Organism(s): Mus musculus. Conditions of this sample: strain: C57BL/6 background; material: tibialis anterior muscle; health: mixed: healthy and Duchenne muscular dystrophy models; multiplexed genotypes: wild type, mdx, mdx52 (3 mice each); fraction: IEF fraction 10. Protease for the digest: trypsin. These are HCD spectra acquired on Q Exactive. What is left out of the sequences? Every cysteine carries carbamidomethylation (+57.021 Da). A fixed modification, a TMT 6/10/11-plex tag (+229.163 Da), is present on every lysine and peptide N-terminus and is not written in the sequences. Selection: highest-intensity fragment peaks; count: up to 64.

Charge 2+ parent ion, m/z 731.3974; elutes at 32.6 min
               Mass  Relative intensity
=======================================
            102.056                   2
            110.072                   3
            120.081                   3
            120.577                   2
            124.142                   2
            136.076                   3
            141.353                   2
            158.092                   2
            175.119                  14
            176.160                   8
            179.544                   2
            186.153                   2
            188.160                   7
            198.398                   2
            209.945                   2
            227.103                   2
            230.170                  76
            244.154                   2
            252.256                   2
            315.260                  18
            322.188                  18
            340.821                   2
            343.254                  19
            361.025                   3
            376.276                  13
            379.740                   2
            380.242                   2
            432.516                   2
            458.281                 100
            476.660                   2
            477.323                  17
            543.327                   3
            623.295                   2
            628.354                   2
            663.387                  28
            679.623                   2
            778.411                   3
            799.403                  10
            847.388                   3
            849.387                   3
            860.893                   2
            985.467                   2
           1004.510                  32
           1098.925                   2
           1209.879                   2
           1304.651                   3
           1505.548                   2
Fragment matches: [(102.06, "Imm-E"), (227.10, "int(PE)"), (230.17, "cleaved tag"), (315.26, "a1"), (343.25, "b1"), (376.28, "y1"), (458.28, "b2"), (477.32, "y2"), (663.39, "y4"), (778.41, "y5"), (799.40, "b5"), (985.47, "b7"), (1004.51, "y7")]
Possible identities: {"IDPEDGETK": "99%"}
Modifications: only the fixed ones
Formula: C57[13C]8H106N12[15N]2O23
Theoretical neutral mass: 1460.7764 Da
Error: +2.6 ppm